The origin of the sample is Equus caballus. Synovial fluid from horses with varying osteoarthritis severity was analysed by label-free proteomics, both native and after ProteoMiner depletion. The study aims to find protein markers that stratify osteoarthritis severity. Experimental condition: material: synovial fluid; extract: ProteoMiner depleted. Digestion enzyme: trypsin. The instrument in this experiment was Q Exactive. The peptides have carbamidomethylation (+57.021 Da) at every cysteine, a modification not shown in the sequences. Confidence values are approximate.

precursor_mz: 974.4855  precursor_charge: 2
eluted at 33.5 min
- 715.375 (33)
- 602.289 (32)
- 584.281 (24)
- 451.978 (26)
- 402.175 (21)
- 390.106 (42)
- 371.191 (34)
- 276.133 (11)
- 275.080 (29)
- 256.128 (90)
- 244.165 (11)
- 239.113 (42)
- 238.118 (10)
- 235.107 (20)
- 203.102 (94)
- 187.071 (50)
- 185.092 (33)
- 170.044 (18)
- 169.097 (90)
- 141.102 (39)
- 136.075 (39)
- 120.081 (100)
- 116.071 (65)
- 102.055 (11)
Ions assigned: y1 = 116.071; y2 = 203.102; y4 = 371.191; b2 = 239.113; b3 = 402.175; b5 = 602.289; b6 = 715.375; y2-H2O = 185.092; y3-H2O = 256.128; b5-H2O = 584.281; int(PA-CO) = 141.102; int(PA) = 169.097; int(GE) = 187.071; int(SF) = 235.107; immonium E = 102.055; immonium F = 120.081; immonium Y = 136.075
Plausible peptides:
1) THYSLITSFGELDLPASP (90%)
Molecular formula: C89H134N20O29; Calculated mass: 1946.9626 Da; Precursor error: -3.1 ppm; Matched intensity: 85%; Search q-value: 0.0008; Residues the ladder does not order: T1-H2, S4-L5, T7-L14, P15-A16